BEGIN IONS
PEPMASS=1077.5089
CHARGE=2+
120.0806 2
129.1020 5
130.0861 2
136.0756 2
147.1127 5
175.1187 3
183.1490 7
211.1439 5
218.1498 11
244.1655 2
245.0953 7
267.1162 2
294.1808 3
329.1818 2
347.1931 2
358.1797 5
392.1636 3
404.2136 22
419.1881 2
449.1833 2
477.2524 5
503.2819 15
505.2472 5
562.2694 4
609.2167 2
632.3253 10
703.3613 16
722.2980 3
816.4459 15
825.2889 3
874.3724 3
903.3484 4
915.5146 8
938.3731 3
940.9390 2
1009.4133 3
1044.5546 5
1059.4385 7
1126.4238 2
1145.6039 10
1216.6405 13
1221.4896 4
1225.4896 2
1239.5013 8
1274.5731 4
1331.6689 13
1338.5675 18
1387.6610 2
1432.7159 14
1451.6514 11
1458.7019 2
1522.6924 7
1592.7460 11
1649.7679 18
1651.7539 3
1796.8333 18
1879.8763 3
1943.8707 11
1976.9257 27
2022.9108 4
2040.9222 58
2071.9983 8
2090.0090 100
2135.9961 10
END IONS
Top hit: LPM[Oxidation]FGC[Carbamidomethyl]TDATQ[Deamidated]VLAEVGEAK [confident, 99%]
PTMs: oxidation on M3, carbamidomethylation on C6 and deamidation on Q11
Chemical formula: C92H148N22O33S2
Calculated monoisotopic mass: 2153.0021 Da
Error: +0.6 ppm
Precursor neutral mass: 2153.003 Da
Order not shown by the fragments: none
Explained peaks: F immonium = 120.0806; y1-H2O = 129.1020; y1-NH3 = 130.0861; y1 = 147.1127; a2 = 183.1490; b2 = 211.1439; y2 = 218.1498; internal-PM[Oxidation] = 245.0953; b3-CH4SO = 294.1808; y3-H2O = 329.1818; y3 = 347.1931; b3 = 358.1797; internal-PM[Oxidation]F = 392.1636; y4 = 404.2136; internal-PM[Oxidation]FG = 449.1833; a4 = 477.2524; y5 = 503.2819; b4 = 505.2472; b5 = 562.2694; internal-PM[Oxidation]FGC[Carbamidomethyl] = 609.2167; y6 = 632.3253; y7 = 703.3613; b6 = 722.2980; y8 = 816.4459; b8-CH4SO = 874.3724; y9 = 915.5146; b8 = 938.3731; b9 = 1009.4133; y10 = 1044.5546; y11 = 1145.6039; y12 = 1216.6405; b11-H2O = 1221.4896; b11 = 1239.5013; b12-CH4SO = 1274.5731; y13 = 1331.6689; b12 = 1338.5675; b13-CH4SO = 1387.6610; y14 = 1432.7159; b13 = 1451.6514; b14 = 1522.6924; y15 = 1592.7460; y16 = 1649.7679; y17 = 1796.8333; y18-CH4SO = 1879.8763; y18 = 1943.8707; y19-CH4SO = 1976.9257; y19-H2O = 2022.9108; y19 = 2040.9222

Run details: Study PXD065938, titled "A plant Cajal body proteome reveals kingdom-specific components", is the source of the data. Source species: Nicotiana benthamiana. Conditions of this sample: material: leaf nuclear fractions and isolated Cajal bodies; extract: fluorescence-activated sorted nuclei and particles, crosslink reversed; method: label-free, Orbitrap Exploris 480, top20 HCD; pooled peak list. Protein cleavage by trypsin. These are deconvoluted peaks, so an ion of higher charge, the precursor included, can appear at its 1+ m/z.